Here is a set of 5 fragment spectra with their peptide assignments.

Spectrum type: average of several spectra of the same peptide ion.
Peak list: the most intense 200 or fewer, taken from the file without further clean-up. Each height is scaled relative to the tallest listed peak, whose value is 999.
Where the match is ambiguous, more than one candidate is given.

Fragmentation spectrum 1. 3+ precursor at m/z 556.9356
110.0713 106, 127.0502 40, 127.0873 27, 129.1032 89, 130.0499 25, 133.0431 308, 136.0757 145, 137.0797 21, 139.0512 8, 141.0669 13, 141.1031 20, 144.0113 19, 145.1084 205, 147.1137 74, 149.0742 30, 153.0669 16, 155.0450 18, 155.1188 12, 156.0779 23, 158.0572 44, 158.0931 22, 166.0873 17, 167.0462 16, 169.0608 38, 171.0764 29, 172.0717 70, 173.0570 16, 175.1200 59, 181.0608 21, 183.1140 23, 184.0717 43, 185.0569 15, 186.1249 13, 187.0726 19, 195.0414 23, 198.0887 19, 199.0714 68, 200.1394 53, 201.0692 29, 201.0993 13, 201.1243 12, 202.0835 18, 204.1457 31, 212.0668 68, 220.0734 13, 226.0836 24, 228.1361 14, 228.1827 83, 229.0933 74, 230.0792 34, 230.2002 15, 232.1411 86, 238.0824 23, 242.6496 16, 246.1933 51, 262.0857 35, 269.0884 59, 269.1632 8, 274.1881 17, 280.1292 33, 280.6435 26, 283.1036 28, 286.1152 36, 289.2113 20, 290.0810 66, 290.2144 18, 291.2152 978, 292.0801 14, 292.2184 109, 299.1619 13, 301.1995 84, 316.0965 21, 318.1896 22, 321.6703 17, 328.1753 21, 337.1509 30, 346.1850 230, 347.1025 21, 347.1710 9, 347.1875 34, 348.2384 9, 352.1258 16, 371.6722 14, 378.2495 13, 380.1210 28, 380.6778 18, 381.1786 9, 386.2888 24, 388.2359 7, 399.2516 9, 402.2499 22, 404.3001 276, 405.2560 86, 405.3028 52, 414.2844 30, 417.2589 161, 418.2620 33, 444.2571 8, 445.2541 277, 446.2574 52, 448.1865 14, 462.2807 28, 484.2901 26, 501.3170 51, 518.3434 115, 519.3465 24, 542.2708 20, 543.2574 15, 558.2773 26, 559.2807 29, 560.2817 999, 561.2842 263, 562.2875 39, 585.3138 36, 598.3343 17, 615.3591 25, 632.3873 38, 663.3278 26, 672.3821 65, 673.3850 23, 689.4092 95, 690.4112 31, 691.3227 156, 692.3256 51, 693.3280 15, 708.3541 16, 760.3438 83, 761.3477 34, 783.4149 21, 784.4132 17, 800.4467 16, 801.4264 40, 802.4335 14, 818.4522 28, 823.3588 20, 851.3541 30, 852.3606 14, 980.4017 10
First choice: (itraq4)-SNVDMC(cam)EGNNIK(itraq4) - 0.99
Monoisotopic mass: 1667.7851 Da
Bond coverage: 11 of 11
Labelled peaks: 291.2152 is y1 | 404.3001 is y2 | 518.3434 is y3 | 632.3873 is y4 | 689.4092 is y5 | 818.4522 is y6 | 232.1411 is b1 | 346.1850 is b2 | 445.2541 is b3 | 560.2817 is b4 | 691.3227 is b5 | 851.3541 is b6 | 980.4017 is b7 | 274.1881 is y1-NH3 | 386.2888 is y2-H2O | 501.3170 is y3-NH3 | 615.3591 is y4-NH3 | 672.3821 is y5-NH3 | 800.4467 is y6-H2O | 801.4264 is y6-NH3 | 328.1753 is b2-H2O | 542.2708 is b4-H2O | 543.2574 is b4-NH3 | 204.1457 is a1 | 318.1896 is a2 | 417.2589 is a3 | 663.3278 is a5 | 823.3588 is a6 | 169.0608 is int. EG-H2O | 172.0717 is int. GN | 187.0726 is int. EG | 200.1394 is int. NI-CO | 201.0993 is int. NN-CO | 228.1361 is int. NI | 229.0933 is int. NN | 262.0857 is int. C(cam)E-CO | 286.1152 is int. GNN | 290.0810 is int. C(cam)E | 292.0801 is int. MC(cam) | 347.1025 is int. C(cam)EG | 133.0431 is imm(C(cam)) | 145.1084 is cleaved tag | 292.2184 is y1 isotope | 347.1875 is b2 isotope | 405.3028 is y2 isotope | 418.2620 is a3 isotope | 446.2574 is b3 isotope | 519.3465 is y3 isotope | 561.2842 is b4 isotope | 562.2875 is b4 2nd isotope | 673.3850 is y5-NH3 isotope | 690.4112 is y5 isotope | 692.3256 is b5 isotope | 693.3280 is b5 2nd isotope | 802.4335 is y6-NH3 isotope | 852.3606 is b6 isotope

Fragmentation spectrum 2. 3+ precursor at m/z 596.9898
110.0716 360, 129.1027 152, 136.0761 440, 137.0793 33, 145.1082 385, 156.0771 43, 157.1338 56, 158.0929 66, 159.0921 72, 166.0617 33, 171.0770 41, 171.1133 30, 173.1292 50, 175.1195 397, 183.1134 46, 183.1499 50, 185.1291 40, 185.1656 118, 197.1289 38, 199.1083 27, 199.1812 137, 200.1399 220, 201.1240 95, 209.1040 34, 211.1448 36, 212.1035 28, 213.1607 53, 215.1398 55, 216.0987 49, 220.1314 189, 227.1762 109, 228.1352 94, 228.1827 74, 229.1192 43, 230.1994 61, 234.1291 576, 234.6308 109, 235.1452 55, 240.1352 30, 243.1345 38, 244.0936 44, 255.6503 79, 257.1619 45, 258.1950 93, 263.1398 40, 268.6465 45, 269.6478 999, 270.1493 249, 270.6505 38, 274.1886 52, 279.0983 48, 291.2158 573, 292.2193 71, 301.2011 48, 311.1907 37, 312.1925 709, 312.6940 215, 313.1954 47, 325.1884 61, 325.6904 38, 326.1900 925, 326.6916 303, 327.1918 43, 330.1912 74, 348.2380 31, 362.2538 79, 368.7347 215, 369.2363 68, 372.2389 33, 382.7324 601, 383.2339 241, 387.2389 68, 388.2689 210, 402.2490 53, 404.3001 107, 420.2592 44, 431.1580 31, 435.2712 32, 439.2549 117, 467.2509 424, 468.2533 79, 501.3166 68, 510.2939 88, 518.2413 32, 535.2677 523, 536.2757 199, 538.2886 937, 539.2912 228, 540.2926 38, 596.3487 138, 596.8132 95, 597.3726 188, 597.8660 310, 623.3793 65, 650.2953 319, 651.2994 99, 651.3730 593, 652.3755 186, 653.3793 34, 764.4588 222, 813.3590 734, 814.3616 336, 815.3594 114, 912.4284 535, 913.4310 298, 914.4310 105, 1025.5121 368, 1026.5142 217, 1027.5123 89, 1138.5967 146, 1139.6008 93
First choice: (itraq4)-NAHAIILVYDC(cam)TVR - 0.99
Monoisotopic mass: 1787.9474 Da
Bond coverage: 11 of 13
Labelled peaks: 175.1195 is y1 | 274.1886 is y2 | 535.2677 is y4 | 650.2953 is y5 | 813.3590 is y6 | 912.4284 is y7 | 1025.5121 is y8 | 1138.5967 is y9 | 330.1912 is b2 | 467.2509 is b3 | 234.1291 is b3++ | 538.2886 is b4 | 269.6478 is b4++ | 651.3730 is b5 | 326.1900 is b5++ | 764.4588 is b6 | 382.7324 is b6++ | 158.0929 is y1-NH3 | 257.1619 is y2-NH3 | 518.2413 is y4-NH3 | 439.2549 is a3 | 510.2939 is a4 | 623.3793 is a5 | 157.1338 is int. AI-CO | 173.1292 is int. TV-CO | 183.1134 is int. TV-H2O | 185.1291 is int. AI | 185.1656 is int. LV-CO | 199.1812 is int. II-CO | 201.1240 is int. TV | 209.1040 is int. AH | 213.1607 is int. LV | 227.1762 is int. II | 235.1452 is int. VY-CO | 263.1398 is int. VY | 279.0983 is int. YD | 435.2712 is int. HAII | 110.0716 is imm(H) | 136.0761 is imm(Y) | 145.1082 is cleaved tag | 137.0793 is imm(Y) isotope | 234.6308 is b3++ isotope | 270.1493 is b4++ isotope | 270.6505 is b4++ 2nd isotope | 326.6916 is b5++ isotope | 327.1918 is b5++ 2nd isotope | 383.2339 is b6++ isotope | 468.2533 is b3 isotope | 536.2757 is y4 isotope | 539.2912 is b4 isotope | 540.2926 is b4 2nd isotope | 651.2994 is y5 isotope | 652.3755 is b5 isotope | 653.3793 is b5 2nd isotope | 814.3616 is y6 isotope | 815.3594 is y6 2nd isotope | 913.4310 is y7 isotope | 914.4310 is y7 2nd isotope | 1026.5142 is y8 isotope | 1027.5123 is y8 2nd isotope | 1139.6008 is y9 isotope

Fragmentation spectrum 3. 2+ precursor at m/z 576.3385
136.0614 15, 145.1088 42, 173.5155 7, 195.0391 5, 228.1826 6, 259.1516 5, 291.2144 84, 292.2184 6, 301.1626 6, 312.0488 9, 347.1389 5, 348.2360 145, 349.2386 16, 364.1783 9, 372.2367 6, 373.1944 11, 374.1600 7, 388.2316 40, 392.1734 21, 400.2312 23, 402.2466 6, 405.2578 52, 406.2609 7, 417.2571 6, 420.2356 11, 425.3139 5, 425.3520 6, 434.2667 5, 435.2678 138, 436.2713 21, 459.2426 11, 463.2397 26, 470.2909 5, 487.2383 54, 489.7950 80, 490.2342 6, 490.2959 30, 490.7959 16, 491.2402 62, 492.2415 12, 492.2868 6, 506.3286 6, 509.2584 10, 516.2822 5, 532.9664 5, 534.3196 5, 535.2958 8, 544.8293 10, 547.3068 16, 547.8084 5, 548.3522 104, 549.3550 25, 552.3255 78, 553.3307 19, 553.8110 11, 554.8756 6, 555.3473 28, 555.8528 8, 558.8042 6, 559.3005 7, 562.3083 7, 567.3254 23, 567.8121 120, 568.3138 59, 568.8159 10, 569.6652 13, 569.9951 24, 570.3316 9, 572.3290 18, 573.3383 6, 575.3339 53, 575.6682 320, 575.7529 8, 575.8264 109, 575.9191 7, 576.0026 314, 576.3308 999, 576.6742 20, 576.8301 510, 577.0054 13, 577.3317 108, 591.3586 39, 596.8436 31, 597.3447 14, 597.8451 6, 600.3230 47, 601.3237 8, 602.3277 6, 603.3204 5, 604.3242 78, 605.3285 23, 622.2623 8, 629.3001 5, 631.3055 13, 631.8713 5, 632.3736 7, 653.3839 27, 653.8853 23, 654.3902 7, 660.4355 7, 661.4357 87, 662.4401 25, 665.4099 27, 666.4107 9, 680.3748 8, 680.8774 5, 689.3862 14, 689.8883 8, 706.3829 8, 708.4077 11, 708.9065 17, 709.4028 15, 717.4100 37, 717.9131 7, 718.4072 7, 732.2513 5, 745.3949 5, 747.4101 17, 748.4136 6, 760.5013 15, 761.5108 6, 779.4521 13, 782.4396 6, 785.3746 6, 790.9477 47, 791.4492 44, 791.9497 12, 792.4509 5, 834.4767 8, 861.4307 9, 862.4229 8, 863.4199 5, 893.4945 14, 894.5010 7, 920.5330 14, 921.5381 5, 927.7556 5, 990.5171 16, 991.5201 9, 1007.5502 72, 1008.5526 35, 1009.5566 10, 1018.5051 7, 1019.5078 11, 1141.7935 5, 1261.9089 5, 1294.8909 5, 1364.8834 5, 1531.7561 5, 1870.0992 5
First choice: (itraq4)-SC(cam)VLISGK(itraq4) - 0.99
Monoisotopic mass: 1150.6624 Da
Bond coverage: 7 of 7
Labelled peaks: 291.2144 is y1 | 348.2360 is y2 | 435.2678 is y3 | 548.3522 is y4 | 661.4357 is y5 | 760.5013 is y6 | 920.5330 is y7 | 392.1734 is b2 | 491.2402 is b3 | 604.3242 is b4 | 717.4100 is b5 | 417.2571 is y3-H2O | 374.1600 is b2-H2O | 364.1783 is a2 | 576.3308 is p++ | 373.1944 is int. C(cam)VL | 145.1088 is cleaved tag | 292.2184 is y1 isotope | 349.2386 is y2 isotope | 436.2713 is y3 isotope | 492.2415 is b3 isotope | 549.3550 is y4 isotope | 576.8301 is p++ isotope | 577.3317 is p++ 2nd isotope | 605.3285 is b4 isotope | 662.4401 is y5 isotope | 718.4072 is b5 isotope | 761.5108 is y6 isotope | 921.5381 is y7 isotope

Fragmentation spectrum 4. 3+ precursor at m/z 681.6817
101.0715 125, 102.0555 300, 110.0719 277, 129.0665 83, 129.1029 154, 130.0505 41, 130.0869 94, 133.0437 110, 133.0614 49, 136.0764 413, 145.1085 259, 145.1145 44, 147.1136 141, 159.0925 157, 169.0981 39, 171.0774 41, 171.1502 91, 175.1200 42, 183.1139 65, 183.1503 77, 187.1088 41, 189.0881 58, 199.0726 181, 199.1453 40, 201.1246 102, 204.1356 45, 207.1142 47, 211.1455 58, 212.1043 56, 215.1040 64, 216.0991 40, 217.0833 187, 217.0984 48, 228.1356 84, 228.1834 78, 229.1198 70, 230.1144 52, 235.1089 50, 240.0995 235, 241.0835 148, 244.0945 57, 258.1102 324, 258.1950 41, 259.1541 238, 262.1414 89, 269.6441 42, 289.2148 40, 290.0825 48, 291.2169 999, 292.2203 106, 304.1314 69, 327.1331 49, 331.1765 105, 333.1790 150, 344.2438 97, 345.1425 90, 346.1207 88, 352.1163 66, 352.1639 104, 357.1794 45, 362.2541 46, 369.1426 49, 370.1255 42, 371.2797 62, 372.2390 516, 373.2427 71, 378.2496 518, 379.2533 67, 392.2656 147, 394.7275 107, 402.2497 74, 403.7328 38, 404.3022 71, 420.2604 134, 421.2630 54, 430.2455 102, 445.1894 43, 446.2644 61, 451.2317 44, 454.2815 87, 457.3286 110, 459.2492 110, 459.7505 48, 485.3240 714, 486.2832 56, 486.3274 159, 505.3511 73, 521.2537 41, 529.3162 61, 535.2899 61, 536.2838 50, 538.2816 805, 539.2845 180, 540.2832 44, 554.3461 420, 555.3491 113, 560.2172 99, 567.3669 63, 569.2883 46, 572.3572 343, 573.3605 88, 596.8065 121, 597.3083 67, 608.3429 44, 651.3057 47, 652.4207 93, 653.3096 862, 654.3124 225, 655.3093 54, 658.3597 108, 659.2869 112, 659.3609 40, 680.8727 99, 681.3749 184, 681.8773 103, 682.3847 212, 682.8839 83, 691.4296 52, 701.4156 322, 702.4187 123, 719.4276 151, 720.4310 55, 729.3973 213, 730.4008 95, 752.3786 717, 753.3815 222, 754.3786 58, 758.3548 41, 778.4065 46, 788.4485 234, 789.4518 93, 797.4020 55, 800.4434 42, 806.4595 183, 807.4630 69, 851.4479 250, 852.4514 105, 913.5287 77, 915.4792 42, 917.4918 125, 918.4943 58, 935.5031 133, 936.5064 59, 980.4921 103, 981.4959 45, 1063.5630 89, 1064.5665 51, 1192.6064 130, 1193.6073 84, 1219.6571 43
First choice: (itraq4)-NILSFSEQEVVDC(cam)SK(itraq4) - 0.99
Monoisotopic mass: 2042.0234 Da
Bond coverage: 14 of 14
Protein match: Falcipain-1 (FP1, P25805)
Labelled peaks: 291.2169 is y1 | 378.2496 is y2 | 538.2816 is y3 | 269.6441 is y3++ | 653.3096 is y4 | 752.3786 is y5 | 851.4479 is y6 | 980.4921 is y7 | 259.1541 is b1 | 372.2390 is b2 | 485.3240 is b3 | 572.3572 is b4 | 719.4276 is b5 | 806.4595 is b6 | 935.5031 is b7 | 1063.5630 is b8 | 1192.6064 is b9 | 521.2537 is y3-NH3 | 554.3461 is b4-H2O | 701.4156 is b5-H2O | 788.4485 is b6-H2O | 917.4918 is b7-H2O | 344.2438 is a2 | 457.3286 is a3 | 691.4296 is a5 | 171.1502 is int. VV-CO | 183.1139 is int. LS-H2O | 187.1088 is int. VD-CO | 189.0881 is int. SE-CO | 199.0726 is int. SE-H2O | 199.1453 is int. VV | 201.1246 is int. LS | 207.1142 is int. SF-CO | 215.1040 is int. VD | 217.0833 is int. SE | 217.0984 is int. SF-H2O | 229.1198 is int. EV | 230.1144 is int. EQ-CO | 235.1089 is int. SF | 240.0995 is int. EQ-H2O | 258.1102 is int. EQ | 327.1331 is int. SEQ-H2O | 345.1425 is int. SEQ | 357.1794 is int. QEV | 101.0715 is imm(Q) | 102.0555 is imm(E) | 133.0437 is imm(C(cam)) | 145.1085 is cleaved tag | 292.2203 is y1 isotope | 373.2427 is b2 isotope | 379.2533 is y2 isotope | 486.3274 is b3 isotope | 539.2845 is y3 isotope | 540.2832 is y3 2nd isotope | 555.3491 is b4-H2O isotope | 573.3605 is b4 isotope | 654.3124 is y4 isotope | 655.3093 is y4 2nd isotope | 702.4187 is b5-H2O isotope | 720.4310 is b5 isotope | 753.3815 is y5 isotope | 754.3786 is y5 2nd isotope | 789.4518 is b6-H2O isotope | 807.4630 is b6 isotope | 852.4514 is y6 isotope | 918.4943 is b7-H2O isotope | 936.5064 is b7 isotope | 981.4959 is y7 isotope | 1064.5665 is b8 isotope | 1193.6073 is b9 isotope

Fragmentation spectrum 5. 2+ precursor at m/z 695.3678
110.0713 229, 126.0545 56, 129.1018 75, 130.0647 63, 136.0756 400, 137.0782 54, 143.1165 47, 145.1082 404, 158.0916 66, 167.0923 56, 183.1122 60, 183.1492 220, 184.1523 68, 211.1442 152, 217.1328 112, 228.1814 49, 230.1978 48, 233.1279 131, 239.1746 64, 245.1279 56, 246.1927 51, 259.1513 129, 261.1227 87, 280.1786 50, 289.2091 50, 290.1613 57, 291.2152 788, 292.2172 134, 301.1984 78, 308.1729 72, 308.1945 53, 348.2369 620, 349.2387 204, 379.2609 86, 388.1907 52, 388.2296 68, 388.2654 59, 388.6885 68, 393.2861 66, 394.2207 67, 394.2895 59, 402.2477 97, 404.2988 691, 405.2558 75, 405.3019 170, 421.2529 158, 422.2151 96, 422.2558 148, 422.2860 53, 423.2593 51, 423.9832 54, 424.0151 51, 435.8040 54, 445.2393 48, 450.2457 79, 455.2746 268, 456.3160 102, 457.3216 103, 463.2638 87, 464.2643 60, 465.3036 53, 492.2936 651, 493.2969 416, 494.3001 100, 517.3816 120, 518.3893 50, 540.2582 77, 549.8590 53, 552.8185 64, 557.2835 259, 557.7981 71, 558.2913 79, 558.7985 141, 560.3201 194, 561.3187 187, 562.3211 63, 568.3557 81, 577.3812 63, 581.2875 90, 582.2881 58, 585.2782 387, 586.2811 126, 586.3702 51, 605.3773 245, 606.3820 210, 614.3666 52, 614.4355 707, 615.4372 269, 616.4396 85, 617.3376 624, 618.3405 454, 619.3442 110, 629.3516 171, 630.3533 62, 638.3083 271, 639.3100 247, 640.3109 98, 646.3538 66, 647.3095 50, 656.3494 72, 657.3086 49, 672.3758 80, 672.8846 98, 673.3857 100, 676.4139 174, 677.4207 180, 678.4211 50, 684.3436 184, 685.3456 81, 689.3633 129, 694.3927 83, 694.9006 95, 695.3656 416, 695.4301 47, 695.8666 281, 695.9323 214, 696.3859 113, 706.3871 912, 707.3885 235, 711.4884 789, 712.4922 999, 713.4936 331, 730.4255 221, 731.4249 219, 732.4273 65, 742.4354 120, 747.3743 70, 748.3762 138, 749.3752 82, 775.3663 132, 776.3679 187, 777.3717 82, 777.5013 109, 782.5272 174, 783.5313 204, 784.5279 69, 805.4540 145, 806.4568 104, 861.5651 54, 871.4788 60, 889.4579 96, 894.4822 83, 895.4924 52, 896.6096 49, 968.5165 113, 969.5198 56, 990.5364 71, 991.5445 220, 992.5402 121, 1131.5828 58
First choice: (itraq4)-NYYVPFLSSR - 0.90
Monoisotopic mass: 1388.7210 Da
Bond coverage: 4 of 9
Protein match: Niemann-Pick type C1-related protein (NCR1, Q8I266)
Labelled peaks: 706.3871 is y6 | 805.4540 is y7 | 968.5165 is y8 | 1131.5828 is y9 | 259.1513 is b1 | 422.2151 is b2 | 585.2782 is b3 | 684.3436 is b4 | 158.0916 is y1-NH3 | 445.2393 is y4-NH3 | 689.3633 is y6-NH3 | 394.2207 is a2 | 557.2835 is a3 | 656.3494 is a4 | 695.3656 is p++ | 136.0756 is imm(Y) | 145.1082 is cleaved tag | 137.0782 is imm(Y) isotope | 558.2913 is a3 isotope | 586.2811 is b3 isotope | 685.3456 is b4 isotope | 695.8666 is p++ isotope | 707.3885 is y6 isotope | 806.4568 is y7 isotope | 969.5198 is y8 isotope

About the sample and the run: The sample was prepared from Plasmodium falciparum. The technique used to fragment the peptides was HCD.